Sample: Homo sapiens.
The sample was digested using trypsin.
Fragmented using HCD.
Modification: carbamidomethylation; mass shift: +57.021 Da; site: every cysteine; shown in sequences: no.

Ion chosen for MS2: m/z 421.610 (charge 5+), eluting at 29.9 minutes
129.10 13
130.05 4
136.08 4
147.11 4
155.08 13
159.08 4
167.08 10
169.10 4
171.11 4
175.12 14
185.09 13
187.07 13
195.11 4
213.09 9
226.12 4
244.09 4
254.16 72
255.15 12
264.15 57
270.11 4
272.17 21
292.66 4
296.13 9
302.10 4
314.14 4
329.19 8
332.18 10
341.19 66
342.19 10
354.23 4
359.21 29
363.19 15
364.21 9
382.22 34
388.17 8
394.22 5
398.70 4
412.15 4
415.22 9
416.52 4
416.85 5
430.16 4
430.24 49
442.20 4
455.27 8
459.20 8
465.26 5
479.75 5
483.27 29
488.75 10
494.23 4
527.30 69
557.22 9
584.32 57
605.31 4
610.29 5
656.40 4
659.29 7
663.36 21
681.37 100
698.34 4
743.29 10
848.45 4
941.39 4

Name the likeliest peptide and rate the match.
RPQTPTPSEQDADPGPASPR, 99%

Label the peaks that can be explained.
b6+ = 681.37, b2+ = 254.16, y5+ = 527.30, b6++ = 341.19, y6+ = 584.32, y5++ = 264.15, y4+ = 430.24, b3+ = 382.22, b4+ = 483.27, y3+ = 359.21, y2+ = 272.17, b6-H2O+ = 663.36, y1+ = 175.12, DA internal = 187.07, PS internal = 185.09, PG internal = 155.08, y2-NH3+ = 255.15, PS-H2O internal = 167.08, b6-H2O++ = 332.18, b9-H2O++ = 488.75, PSE-H2O internal = 296.13, PSEQD internal = 557.22, b3-H2O+ = 364.21, DP internal = 213.09, a4+ = 455.27, b11-H2O++ = 610.29, b4-H2O+ = 465.26, PSEQ internal = 442.20, PQ internal = 226.12, QD internal = 244.09, y8++ = 398.70, DPG internal = 270.11, DAD internal = 302.10, PA internal = 169.10, AS internal = 159.08, PSE internal = 314.14, y6++ = 292.66, a3+ = 354.23

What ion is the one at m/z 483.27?
Peak at m/z 483.27, assigned b4+: the first 4 residues (RPQT), charge 1+.